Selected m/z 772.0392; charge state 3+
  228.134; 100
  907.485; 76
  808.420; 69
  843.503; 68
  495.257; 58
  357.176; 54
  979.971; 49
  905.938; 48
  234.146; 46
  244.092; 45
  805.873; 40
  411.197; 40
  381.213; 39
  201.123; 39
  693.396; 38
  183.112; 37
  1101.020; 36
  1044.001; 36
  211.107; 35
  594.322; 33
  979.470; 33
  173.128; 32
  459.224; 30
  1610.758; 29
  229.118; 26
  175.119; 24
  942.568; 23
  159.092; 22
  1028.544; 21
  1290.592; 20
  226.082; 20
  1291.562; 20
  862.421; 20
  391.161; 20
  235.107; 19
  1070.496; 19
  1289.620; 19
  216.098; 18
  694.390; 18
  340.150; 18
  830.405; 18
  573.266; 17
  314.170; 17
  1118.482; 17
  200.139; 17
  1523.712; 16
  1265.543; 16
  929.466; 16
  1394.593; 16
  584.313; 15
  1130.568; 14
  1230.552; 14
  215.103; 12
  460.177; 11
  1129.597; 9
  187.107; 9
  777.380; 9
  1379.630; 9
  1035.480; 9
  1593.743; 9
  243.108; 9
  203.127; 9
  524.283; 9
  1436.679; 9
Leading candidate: INEFSISSFC(+57.02)TVVDVVNFSK, carrying a sodium ion in place of a proton (+21.982 Da) at an undetermined site, 0.90
Protein: Fibromodulin (FMOD, Q06828) | Protein positions: 325-344 | Neutral mass: 2313.096 Da
What each peak is: 228.134 b2, 495.257 y4, 357.176 b3, 979.971 y17++ iso1, 905.938 y16++, 234.146 y2, 244.092 internal NE, 805.873 y14++, 381.213 y3, 201.123 internal SI, 693.396 y6, 183.112 internal SI-H2O, 1101.020 y19++, 1044.001 y18++, 211.107 b2-NH3, 594.322 y5, 979.470 y17++, 173.128 internal SI-CO, 1610.758 y14, 1028.544 y9, 226.082 internal NE-H2O, 862.421 y15++, 391.161 internal NEF, 235.107 internal FS, 1289.620 y11, 216.098 internal NE-CO, 340.150 b3-NH3, 830.405 y7, 573.266 b5-H2O, 200.139 a2, 1523.712 y13, 929.466 y8, 1129.597 y10, 1035.480 y18-NH3++, 1593.743 y14-NH3, 1436.679 y12

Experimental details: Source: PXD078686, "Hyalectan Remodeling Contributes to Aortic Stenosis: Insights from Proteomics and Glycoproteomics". Organism(s): Homo sapiens. Experimental condition: material: aortic valve leaflet; extract: 4 M guanidine hydrochloride extract (core matrisome), deglycosylated. The digestion used trypsin. Spectra from Q Exactive HF, fragmentation method HCD.